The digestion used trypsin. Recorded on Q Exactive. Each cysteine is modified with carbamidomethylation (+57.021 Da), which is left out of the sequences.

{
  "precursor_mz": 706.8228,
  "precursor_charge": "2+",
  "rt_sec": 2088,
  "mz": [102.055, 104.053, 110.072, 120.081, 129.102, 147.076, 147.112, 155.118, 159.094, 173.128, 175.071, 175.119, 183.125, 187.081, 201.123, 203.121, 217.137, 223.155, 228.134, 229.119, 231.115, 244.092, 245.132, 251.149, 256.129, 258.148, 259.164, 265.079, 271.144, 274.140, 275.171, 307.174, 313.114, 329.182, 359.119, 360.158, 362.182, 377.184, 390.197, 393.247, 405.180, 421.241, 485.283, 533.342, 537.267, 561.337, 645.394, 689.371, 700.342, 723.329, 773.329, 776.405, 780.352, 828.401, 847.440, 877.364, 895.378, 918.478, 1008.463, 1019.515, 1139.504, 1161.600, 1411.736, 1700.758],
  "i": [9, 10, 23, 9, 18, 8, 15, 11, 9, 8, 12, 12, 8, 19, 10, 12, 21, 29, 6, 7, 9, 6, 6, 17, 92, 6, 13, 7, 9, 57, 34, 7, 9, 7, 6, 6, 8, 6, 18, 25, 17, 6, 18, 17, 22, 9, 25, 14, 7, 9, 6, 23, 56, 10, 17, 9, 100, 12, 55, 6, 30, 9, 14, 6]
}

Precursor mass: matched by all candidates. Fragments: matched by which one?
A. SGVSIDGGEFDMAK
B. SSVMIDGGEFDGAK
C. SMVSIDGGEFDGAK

Best fit: B
Series b and y, matched ions: 1 for A, 12 for B and 9 for C.

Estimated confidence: 0.99
Annotated peaks: E immonium (102.055), M immonium (104.053), F immonium (120.081), y1-H2O (129.102), a2 (147.076), y1 (147.112), b2 (175.071), y2-NH3 (201.123), internal VM-CO (203.121), internal MI-CO (217.137), internal ID (229.119), internal VM (231.115), internal GGE (244.092), internal MI (245.132), b3-H2O (256.129), y3-NH3 (258.148), b3 (274.140), y3 (275.171), internal DGGE (359.119), internal MID (360.158), a4 (377.184), y4 (390.197), b4 (405.180), y5 (537.267), y7 (723.329), y8 (780.352), y9-H2O (877.364), y9 (895.378), y10 (1008.463), y11 (1139.504)